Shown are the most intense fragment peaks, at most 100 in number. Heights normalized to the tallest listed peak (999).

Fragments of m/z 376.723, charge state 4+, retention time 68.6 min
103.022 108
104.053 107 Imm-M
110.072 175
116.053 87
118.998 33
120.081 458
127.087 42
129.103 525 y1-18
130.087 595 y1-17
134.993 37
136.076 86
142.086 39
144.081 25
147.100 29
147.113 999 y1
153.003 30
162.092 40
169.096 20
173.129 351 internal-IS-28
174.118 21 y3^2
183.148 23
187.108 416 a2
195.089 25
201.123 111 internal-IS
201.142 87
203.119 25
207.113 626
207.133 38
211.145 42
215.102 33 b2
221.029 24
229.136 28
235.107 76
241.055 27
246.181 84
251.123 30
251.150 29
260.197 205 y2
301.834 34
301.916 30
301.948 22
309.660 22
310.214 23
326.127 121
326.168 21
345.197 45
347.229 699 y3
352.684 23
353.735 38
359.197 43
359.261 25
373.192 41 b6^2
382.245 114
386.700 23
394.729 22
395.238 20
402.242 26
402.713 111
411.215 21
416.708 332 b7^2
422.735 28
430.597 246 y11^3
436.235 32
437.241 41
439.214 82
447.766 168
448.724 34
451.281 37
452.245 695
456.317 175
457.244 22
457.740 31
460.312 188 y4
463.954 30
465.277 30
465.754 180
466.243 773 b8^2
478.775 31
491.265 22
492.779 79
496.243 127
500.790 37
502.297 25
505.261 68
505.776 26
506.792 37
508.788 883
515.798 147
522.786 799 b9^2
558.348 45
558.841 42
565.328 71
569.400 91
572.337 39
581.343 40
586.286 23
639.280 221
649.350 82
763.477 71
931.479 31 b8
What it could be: {"DVSRMRSVLISLK": 0.99}
PTMs: none
Molecular formula: C64H118N20O19S
Theoretical neutral mass: 1502.8603 Da
Matched intensity: 48%
Bonds covered: 8 of 12
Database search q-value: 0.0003
From protein: Clathrin light chain A (Clta, O08585)
Protein positions: 217-229
Taxon: Mus musculus
Measured neutral mass: 1502.863 Da
Order not fixed by the main ion series: D1-V2, S3-R6

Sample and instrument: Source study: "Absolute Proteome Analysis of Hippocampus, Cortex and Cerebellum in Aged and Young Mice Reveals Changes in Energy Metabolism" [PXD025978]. The sample under study is from Mus musculus. Proteolytic enzyme: trypsin. Setup: Q Exactive HF, HCD.